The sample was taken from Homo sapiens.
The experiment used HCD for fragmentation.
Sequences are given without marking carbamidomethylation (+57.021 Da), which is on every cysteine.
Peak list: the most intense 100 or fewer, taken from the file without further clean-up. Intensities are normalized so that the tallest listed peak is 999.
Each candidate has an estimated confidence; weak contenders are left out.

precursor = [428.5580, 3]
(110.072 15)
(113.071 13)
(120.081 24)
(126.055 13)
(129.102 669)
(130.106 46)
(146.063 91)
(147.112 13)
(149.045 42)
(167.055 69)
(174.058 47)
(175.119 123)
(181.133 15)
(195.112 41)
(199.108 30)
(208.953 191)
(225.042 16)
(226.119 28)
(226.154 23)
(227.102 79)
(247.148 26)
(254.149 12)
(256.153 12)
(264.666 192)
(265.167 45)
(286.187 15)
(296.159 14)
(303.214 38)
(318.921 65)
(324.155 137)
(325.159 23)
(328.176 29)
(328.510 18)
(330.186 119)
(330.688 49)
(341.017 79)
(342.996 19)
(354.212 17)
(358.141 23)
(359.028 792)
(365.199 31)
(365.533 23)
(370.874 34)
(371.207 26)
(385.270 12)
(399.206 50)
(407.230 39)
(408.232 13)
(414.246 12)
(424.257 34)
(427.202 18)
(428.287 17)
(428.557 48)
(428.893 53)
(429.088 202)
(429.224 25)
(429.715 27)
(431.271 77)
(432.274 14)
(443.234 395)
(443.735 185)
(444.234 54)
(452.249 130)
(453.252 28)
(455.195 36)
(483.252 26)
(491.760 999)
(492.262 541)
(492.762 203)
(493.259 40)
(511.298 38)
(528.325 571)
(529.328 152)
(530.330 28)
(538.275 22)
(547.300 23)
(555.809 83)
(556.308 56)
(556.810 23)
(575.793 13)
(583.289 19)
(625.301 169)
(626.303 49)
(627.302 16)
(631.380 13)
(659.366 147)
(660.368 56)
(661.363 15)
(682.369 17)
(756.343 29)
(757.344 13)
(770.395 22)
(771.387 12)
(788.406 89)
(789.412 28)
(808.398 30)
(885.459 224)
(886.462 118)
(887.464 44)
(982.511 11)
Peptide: [+42.0106]-MKPPEMPQKR 99%
Chemical formula: C55H94N16O15S2
Matched intensity: 70%
Protein match: Forkhead box protein R2 (FOXR2, Q6PJQ5)
Residues: 54-63
Peak identities: a1 = 146.063, b1 = 174.058, y1 = 175.119, int. PP = 195.112, int. PE-CO = 199.108, int. PQ = 226.119, int. KP = 226.154, int. PE = 227.102, y4-NH3^2+ = 256.153, y4^2+ = 264.666, y4^2+ isotope = 265.167, y2-NH3 = 286.187, y2 = 303.214, int. PPE = 324.155, int. PPE isotope = 325.159, y8^3+ = 328.176, y8^3+ isotope = 328.510, y5^2+ = 330.186, y5^2+ isotope = 330.688, int. PQK = 354.212, int. PEM = 358.141, y9^3+ = 370.874, y9^3+ isotope = 371.207, b3 = 399.206, y3-NH3 = 414.246, parent^3+ = 428.557, parent^3+ isotope = 428.893, parent^3+ 2nd isotope = 429.224, y3 = 431.271, y3 isotope = 432.274, y7^2+ = 443.234, y7^2+ isotope = 443.735, y7^2+ 2nd isotope = 444.234, int. KPPE = 452.249, int. KPPE isotope = 453.252, int. PPEM = 455.195, y8-NH3^2+ = 483.252, y8^2+ = 491.760, y8^2+ isotope = 492.262, y8^2+ 2nd isotope = 492.762, y8^2+ 3rd isotope = 493.259, y4-NH3 = 511.298, y4 = 528.325, y4 isotope = 529.328, y4 2nd isotope = 530.330, y9-NH3^2+ = 547.300, y9^2+ = 555.809, y9^2+ isotope = 556.308, y9^2+ 2nd isotope = 556.810, b5 = 625.301, b5 isotope = 626.303, b5 2nd isotope = 627.302, y5 = 659.366, y5 isotope = 660.368, b6 = 756.343, b6 isotope = 757.344, y6-H2O = 770.395, y6-NH3 = 771.387, y6 = 788.406, y6 isotope = 789.412, y7 = 885.459, y7 isotope = 886.462, y7 2nd isotope = 887.464, y8 = 982.511